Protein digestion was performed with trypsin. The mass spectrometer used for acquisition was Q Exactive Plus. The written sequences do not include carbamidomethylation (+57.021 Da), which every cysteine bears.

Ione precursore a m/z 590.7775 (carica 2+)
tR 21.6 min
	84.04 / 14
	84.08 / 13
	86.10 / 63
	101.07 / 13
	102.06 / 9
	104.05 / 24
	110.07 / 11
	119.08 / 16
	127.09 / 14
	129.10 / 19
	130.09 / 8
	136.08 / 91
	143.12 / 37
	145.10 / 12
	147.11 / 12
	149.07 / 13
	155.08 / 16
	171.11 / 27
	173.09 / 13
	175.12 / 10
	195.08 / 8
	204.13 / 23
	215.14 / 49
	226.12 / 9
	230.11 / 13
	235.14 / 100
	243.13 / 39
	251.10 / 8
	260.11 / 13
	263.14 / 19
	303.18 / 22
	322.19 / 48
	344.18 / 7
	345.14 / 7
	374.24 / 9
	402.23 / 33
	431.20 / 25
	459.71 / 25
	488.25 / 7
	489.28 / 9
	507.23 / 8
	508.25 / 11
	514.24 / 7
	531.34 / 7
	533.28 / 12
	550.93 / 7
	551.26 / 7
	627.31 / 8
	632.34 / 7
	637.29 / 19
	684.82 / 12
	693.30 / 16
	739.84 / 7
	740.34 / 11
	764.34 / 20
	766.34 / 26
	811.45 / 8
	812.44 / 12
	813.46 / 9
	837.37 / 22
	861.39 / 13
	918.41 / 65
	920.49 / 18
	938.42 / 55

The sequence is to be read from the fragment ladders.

Since the precursor at m/z 590.7775 has charge 2+, its neutral mass is 1179.540 Da.

Stepping through the y ions from the C-terminus, beginning from water plus a proton (19.018):
y1 175.12: +156.10 = R
y2 322.19: +147.07 = F
y 508.25: +186.06 = a gap that fits W, or A + D, or E + G (order open)
y 637.29: +129.04 = E
y 766.34: +129.05 = E
y 837.37: +71.03 = A
y 938.42: +101.05 = T
Spacing between the final y ion and MH+: 242.13 = a gap that fits E + L/I, or K + N (order open)

b series from the N-terminal end, starting value H+ (1.007):
b2 243.13: +242.12 = a gap that fits E + L/I, or K + N (order open)
b3 344.18: +101.05 = T

Combined: <242.12>TAEE<186.06>FR. These steps give only the mass of each gap.

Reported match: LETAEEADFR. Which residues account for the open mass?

242.12 Da is LE, whose residues add up to 242.127.
186.06 Da is AD, whose residues add up to 186.064.
Peptide mass: 1179.541 Da (calculated).

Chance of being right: 99%
Fragment assignments: imm(E-H2O) at 84.04, imm(L/I) at 86.10, imm(E) at 102.06, y(1) at 175.12, a(2) at 215.14, b(2) at 243.13, y(2) at 322.19, b(3) at 344.18, y(4) at 508.25, y(5) at 637.29, y(6) at 766.34, y(7) at 837.37, y(8) at 938.42